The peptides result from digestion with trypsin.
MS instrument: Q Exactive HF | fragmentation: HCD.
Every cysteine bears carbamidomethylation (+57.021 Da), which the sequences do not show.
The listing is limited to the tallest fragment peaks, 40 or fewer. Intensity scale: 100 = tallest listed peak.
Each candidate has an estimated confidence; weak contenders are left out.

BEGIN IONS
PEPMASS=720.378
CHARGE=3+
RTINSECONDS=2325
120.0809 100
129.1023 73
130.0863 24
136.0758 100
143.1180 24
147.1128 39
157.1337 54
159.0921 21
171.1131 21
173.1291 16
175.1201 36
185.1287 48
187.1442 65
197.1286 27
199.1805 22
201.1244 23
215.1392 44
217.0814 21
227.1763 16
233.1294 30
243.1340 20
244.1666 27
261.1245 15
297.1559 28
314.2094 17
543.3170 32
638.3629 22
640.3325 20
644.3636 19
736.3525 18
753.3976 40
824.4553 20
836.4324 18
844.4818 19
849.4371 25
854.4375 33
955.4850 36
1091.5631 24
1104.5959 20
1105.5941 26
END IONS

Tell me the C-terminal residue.
That is lysine (K).

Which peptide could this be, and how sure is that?
TDYEKLVLEITTDGSIHPK (prob. 98%)

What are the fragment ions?
147.1128 is y1 | 244.1666 is y2 | 638.3629 is y6 | 854.4375 is y8 | 955.4850 is y9 | 217.0814 is b2 | 849.4371 is b7 | 1091.5631 is b9 | 129.1023 is y1-H2O | 130.0863 is y1-NH3 | 836.4324 is y8-H2O | 136.0758 is imm. Y

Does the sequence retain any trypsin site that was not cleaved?
1: after K5.

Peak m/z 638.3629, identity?
Assignment for m/z 638.3629: y6, i.e. the last 6 residues (GSIHPK), charge 1+.

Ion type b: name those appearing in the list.
b2, b7 and b9.

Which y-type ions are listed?
y1, y2, y6, y8 and y9.